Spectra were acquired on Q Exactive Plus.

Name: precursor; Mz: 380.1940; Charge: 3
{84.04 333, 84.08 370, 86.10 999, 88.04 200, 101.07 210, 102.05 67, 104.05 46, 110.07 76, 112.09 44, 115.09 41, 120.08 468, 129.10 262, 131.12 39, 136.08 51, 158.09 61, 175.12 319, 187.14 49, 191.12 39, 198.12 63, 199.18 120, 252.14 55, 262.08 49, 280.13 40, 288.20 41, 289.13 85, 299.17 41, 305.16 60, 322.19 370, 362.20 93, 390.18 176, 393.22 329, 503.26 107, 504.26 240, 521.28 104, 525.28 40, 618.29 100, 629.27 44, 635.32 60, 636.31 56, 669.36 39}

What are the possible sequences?
KC(cam)TLDQAFR
ID confidence: 0.99

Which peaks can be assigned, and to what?
immonium L/I (86.10), immonium F (120.08), immonium K-NH3 (84.08), y2 (322.19), immonium Q-NH3 (84.04), y3 (393.22), y1 (175.12), y4-NH3 (504.26), immonium Q (101.07), immonium D (88.04), b3 (390.18), b4 (503.26), y4 (521.28), b5 (618.29), b2 (289.13), y1-NH3 (158.09), y2-NH3 (305.16), y5 (636.31), b4^2 (252.14), internal C(cam)T (262.08), immonium R-NH3 (112.09)

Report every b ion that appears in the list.
b2, b3, b4 and b5.